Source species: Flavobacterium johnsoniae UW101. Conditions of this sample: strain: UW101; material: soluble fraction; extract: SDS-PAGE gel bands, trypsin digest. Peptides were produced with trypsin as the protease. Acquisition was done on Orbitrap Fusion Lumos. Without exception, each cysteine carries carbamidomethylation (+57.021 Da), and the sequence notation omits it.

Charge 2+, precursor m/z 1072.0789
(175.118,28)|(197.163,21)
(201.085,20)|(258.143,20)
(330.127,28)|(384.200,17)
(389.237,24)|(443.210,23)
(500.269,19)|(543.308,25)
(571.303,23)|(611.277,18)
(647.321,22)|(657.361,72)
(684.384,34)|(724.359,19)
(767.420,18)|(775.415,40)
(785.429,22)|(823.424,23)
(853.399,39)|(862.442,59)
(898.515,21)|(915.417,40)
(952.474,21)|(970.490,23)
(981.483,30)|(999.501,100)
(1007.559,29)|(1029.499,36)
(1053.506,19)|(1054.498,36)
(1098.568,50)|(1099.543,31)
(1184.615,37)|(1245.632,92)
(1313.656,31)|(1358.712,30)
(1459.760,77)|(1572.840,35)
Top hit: KLAEEITIFVHSKEELEK
Probability correct: 99%
Molecular formula: C97H159N23O31; Calculated monoisotopic mass: 2142.1572 Da; Mass error: -6.5 ppm; Intensity explained: 61%; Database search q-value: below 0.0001; Taxon: Flavobacterium johnsoniae; Stretches of unproven order: K1-E5, L16-K18
Ion assignments:
mz,ion
201.085,internal AE
258.143,y2-H2O
330.127,internal AEE
384.200,internal FVH
389.237,y3
443.210,internal LAEE
500.269,y4-H2O
543.308,a5
571.303,b5
647.321,y5
684.384,b6
767.420,b7-H2O
775.415,y6
785.429,b7
862.442,y7
898.515,b8
981.483,y8-H2O
999.501,y8
1098.568,y9
1245.632,y10
1358.712,y11
1459.760,y12
1572.840,y13